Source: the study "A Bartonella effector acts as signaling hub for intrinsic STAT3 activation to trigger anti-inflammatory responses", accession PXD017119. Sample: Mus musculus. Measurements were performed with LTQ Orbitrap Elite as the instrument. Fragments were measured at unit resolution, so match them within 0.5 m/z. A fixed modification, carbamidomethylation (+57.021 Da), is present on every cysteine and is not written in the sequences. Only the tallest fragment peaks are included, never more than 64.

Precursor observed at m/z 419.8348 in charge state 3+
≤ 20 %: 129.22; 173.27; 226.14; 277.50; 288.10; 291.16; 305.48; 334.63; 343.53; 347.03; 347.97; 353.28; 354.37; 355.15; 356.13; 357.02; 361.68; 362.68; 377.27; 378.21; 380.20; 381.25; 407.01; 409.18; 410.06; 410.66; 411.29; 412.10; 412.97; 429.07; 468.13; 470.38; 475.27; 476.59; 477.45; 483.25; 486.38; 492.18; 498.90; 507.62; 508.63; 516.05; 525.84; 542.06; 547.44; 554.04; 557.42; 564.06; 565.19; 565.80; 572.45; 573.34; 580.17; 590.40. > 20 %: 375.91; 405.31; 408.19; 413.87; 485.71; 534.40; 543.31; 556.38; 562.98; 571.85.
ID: YT(ph)SASPTS(ph)RK
Confidence: tentative
Could also be: YT(ph)SASPT(ph)SRK - doubtful
These differ only in where the modification sits.
Marked peaks, taking the likeliest candidate: 408.19 = y8-H3PO4++, 556.38 = b9++, 334.63 = y5++, 429.07 = b8-H3PO4++, 492.18 = b5-H3PO4